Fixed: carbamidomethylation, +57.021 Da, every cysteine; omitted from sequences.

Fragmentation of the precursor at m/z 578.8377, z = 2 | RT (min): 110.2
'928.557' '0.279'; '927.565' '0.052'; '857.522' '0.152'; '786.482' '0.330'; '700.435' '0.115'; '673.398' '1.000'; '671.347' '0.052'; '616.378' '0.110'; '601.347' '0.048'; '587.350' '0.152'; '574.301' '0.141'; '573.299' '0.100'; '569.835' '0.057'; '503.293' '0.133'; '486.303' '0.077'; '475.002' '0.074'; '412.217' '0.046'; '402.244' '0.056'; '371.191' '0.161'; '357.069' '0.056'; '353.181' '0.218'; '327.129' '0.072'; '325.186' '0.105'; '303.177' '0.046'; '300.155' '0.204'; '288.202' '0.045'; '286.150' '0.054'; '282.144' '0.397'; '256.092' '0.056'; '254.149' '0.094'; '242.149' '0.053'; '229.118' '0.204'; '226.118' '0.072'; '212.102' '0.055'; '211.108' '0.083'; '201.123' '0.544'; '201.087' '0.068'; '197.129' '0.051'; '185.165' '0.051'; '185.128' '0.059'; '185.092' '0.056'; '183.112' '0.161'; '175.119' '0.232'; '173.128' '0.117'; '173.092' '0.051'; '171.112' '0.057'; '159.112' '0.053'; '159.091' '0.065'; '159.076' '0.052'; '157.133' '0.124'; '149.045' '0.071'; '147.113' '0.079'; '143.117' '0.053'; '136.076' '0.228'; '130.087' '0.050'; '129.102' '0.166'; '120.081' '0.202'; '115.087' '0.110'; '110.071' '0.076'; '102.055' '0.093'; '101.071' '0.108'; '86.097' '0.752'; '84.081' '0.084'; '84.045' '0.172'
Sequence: EVAAIGLTVQR
Probability: 0.99
Other candidates: n/a
PTMs: none | Formula: C50H89N15O16 | Monoisotopic mass: 1155.6612 Da | Explained intensity: 64% | Bond coverage: 9 of 10 | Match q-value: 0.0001
Matched peaks:
175.119: y1+
303.177: y2+
402.244: y3+
503.293: y4+
616.378: y5+
673.398: y6+
786.482: y7+
857.522: y8+
928.557: y9+
229.118: b2+
300.155: b3+
371.191: b4+
286.150: y2-NH3+
211.108: b2-H2O+
282.144: b3-H2O+
353.181: b4-H2O+
102.055: a1+
201.123: a2+
569.835: precursor-H2O++
143.117: int(VA-CO)
157.133: int(AI-CO)
171.112: int(VA)
185.128: int(AI)
242.149: int(VAA)
84.045: E-H2O immonium
86.097: L/I immonium
101.071: Q immonium

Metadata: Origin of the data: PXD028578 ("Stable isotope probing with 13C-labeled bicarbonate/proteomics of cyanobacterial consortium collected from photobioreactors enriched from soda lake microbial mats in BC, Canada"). Protease: trypsin. Instrument: Q Exactive; fragmentation: HCD.